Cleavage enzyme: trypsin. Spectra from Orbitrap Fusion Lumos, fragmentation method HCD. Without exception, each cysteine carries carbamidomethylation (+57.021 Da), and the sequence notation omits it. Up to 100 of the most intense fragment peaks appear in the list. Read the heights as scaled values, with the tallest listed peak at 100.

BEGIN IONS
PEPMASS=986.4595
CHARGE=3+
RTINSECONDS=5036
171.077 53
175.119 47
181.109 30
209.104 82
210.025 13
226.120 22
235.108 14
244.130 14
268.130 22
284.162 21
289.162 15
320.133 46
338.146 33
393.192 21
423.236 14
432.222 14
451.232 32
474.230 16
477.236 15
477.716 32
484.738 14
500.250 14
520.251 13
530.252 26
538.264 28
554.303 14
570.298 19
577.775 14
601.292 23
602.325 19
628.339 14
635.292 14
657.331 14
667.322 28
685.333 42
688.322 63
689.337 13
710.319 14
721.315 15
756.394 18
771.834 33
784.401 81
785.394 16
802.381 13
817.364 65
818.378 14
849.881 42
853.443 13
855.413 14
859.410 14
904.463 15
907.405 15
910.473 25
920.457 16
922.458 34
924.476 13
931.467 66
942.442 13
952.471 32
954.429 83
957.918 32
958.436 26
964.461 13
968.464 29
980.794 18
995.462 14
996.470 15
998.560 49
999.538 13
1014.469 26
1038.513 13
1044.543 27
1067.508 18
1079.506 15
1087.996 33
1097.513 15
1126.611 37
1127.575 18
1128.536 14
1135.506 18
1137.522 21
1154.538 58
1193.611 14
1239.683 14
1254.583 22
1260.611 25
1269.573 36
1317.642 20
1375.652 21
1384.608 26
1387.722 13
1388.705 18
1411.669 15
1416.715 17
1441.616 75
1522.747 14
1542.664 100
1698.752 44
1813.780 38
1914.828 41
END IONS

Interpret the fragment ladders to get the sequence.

Precursor neutral mass is 2956.357 Da (m/z 986.4595, charge state 3+).

y series, C-terminal residue first, counted from water plus a proton (19.018):
y1 175.119: +156.101 = R
y3 393.192: +218.073 = tentatively A + M(+15.99), or M + S, order unknown
y4 530.252: +137.060 = H
y5 601.292: +71.040 = A
y6 688.322: +87.030 = S
y7 817.364: +129.042 = E
y8 954.429: +137.065 = H
y9 1067.508: +113.079 = L/I
y10 1154.538: +87.030 = S
y11 1269.573: +115.035 = D
Going from the last y ion to the whole peptide (MH+): 1687.79 = an open gap

Reading the b ions from the N-terminus, with a proton (1.007) as the start:
b2 209.104: +208.097 = tentatively A + H, order unknown
b3 338.146: +129.042 = E
b4 451.232: +113.086 = L/I
b5 538.264: +87.032 = S
b6 685.333: +147.069 = F
b7 784.401: +99.068 = V
b8 931.467: +147.066 = F
b9 1044.543: +113.076 = L/I
b 1317.642: +273.099 = tentatively C(+57.02) + L/I, or S + W, order unknown
b 1416.715: +99.073 = V

From b 1416.715, y 1269.573 and the neutral mass: 272.08 = an open gap

These singly charged ions give only part of the sequence: <gap 208.097>ELSFVFL<gap 273.099>V<gap 272.08>DSLHESAH<gap 218.073>R. I and L are not distinguished.

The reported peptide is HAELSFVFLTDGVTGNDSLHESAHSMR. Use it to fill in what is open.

HA weighs 208.096, for the gap of 208.097.
TDG weighs 273.096, for the gap of 273.099.
TGN weighs 272.112, for the gap of 272.08.
SM weighs 218.073, for the gap of 218.073.
Whole peptide: calculated 2956.377 Da, measured 2956.357.

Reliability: strong
Ions assigned:
175.119  y1
393.192  y3
530.252  y4
601.292  y5
688.322  y6
817.364  y7
954.429  y8
477.716  y8^2
1067.508  y9
1154.538  y10
577.775  y10^2
1269.573  y11
635.292  y11^2
209.104  b2
338.146  b3
451.232  b4
226.120  b4^2
538.264  b5
685.333  b6
784.401  b7
931.467  b8
1044.543  b9
1317.642  b12
1416.715  b13
1137.522  y10-17
1128.536  y21-17^2
320.133  b3-18
520.251  b5-18
667.322  b6-18
181.109  a2
423.236  a4
980.794  parent-17^3
235.108  internal-SF
477.236  internal-ELSF